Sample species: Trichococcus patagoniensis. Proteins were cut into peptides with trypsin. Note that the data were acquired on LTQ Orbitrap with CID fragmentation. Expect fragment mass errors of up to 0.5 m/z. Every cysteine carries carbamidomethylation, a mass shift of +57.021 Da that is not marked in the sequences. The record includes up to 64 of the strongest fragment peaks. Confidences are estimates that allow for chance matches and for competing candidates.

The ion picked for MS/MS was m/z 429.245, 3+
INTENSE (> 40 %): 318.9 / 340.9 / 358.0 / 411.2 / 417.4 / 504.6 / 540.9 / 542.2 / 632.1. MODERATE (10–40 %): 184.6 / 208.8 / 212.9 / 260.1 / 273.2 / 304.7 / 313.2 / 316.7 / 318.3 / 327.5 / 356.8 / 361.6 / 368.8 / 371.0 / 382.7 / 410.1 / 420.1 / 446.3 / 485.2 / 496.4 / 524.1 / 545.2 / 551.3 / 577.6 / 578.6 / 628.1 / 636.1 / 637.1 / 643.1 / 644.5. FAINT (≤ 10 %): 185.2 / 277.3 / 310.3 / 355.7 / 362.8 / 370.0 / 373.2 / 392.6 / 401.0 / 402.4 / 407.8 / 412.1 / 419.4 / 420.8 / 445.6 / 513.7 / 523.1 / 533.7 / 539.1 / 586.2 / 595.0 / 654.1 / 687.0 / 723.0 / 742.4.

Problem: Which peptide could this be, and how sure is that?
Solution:
#1 IANANGLSVADLK (confidence 99%)

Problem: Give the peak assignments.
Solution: 260.1 (y2); 316.7 (y6(2+)); 327.5 (b7(2+)); 371.0 (b8(2+)); 373.2 (y7(2+)); 420.8 (b9(2+)); 504.6 (b11-18(2+)); 513.7 (b11(2+)); 523.1 (b6-18); 545.2 (y5); 551.3 (y11(2+)); 632.1 (y6); 654.1 (b7)

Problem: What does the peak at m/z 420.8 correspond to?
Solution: The peak at m/z 420.8 belongs to b9(2+), i.e. the first 9 residues (IANANGLSV), charge 2+.